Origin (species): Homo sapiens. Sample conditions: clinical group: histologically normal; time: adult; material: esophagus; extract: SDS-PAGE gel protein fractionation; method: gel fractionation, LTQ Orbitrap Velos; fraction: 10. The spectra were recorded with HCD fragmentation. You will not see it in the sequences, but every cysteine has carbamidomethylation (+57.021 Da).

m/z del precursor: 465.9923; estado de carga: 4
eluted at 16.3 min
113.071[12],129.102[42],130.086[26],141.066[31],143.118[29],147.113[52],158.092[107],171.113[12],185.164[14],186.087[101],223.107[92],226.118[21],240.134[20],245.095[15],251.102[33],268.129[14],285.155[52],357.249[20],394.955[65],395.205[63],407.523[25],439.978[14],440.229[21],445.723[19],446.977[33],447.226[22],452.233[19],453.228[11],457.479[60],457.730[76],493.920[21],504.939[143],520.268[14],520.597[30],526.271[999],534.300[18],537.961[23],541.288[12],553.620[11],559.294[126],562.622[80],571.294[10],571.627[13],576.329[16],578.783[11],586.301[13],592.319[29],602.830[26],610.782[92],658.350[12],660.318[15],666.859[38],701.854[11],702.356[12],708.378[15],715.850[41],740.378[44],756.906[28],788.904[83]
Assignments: 129.102 -> y1-H2O, 130.086 -> y1-NH3, 143.118 -> internal AV-CO, 147.113 -> y1, 158.092 -> a2, 171.113 -> internal AV, 186.087 -> b2, 226.118 -> internal QP, 245.095 -> internal PM(+15.99), 268.129 -> b3-NH3, 285.155 -> b3, 357.249 -> y3, 394.955 -> y13^4+, 395.205 -> y13^4+ isotope, 493.920 -> y12^3+, 526.271 -> y13^3+, 534.300 -> y9^2+, 559.294 -> y14^3+, 602.830 -> y10^2+, 658.350 -> y11-NH3^2+, 666.859 -> y11^2+, 708.378 -> y12-CH4SO^2+, 740.378 -> y12^2+, 756.906 -> y13-CH4SO^2+, 788.904 -> y13^2+
Peptide: NAVPM(+15.99)QHNNRPTQPLK
Certainty: 0.99
Not ruled out: none
PTMs: oxidation on M5
Chemical formula: C78H129N27O24S
Theoretical neutral mass: 1859.9424 Da
Mass error: -1.3 ppm
Cleavages seen: 8 of 15
Taxon: Homo sapiens